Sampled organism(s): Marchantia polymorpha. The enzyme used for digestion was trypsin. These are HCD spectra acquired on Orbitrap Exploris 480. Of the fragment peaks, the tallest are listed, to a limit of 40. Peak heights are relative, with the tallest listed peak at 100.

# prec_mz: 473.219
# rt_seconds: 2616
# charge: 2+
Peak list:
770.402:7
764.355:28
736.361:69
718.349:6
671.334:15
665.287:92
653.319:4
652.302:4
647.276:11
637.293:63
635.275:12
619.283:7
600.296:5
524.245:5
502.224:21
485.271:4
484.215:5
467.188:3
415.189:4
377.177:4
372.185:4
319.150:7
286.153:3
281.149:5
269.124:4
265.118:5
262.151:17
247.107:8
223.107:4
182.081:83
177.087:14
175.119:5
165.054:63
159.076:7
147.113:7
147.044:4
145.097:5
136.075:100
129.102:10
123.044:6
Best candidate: ERESYVY
Posterior probability: 98%
Formula: C42H60N10O15
Calculated mass: 944.4240 Da
Intensity explained: 67%
Bonds covered: 5 of 6
From protein: 14-3-3 domain-containing protein (Mp_7g14230, A0AAF6BZG6)
Position in protein: 6-12
Species: Marchantia polymorpha
Neutral mass: 944.423 Da
Order taken from the database: E1-R2
Peak annotations: {"136.075": "Y immonium", "182.081": "y1", "269.124": "b2-NH3", "281.149": "y2", "286.153": "b2", "415.189": "b3", "484.215": "b4-H2O", "502.224": "b4", "637.293": "a5", "647.276": "b5-H2O", "665.287": "b5", "736.361": "a6", "764.355": "b6"}